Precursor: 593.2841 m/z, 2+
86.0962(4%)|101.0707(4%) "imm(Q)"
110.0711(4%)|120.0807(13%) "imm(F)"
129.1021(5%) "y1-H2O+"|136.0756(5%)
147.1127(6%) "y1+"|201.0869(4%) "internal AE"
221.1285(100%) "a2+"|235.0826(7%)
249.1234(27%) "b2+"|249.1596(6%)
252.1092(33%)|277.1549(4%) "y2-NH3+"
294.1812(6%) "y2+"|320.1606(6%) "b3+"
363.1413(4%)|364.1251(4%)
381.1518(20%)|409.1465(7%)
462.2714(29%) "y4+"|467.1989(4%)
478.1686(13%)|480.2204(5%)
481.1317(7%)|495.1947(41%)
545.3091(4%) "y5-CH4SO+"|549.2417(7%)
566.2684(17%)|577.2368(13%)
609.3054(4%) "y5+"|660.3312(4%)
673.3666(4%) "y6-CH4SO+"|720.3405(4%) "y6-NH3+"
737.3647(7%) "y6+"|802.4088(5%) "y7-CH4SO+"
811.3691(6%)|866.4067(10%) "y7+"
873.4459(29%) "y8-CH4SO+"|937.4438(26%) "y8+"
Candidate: TFAEQM[Oxidation]PAFK
How sure: confident
Could also be: nothing close
Error: +0.0 ppm; Intensity explained: 58%; Backbone bonds with an ion: 7 of 9; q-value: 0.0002; Peptide ends: one end was not made by the enzyme

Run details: organism=Prevotella intermedia ATCC 25611 = DSM 20706. Conditions of this sample: strain: ATCC 25611. The proteins were cleaved with trypsin. What were the spectra measured on? Orbitrap Fusion Lumos.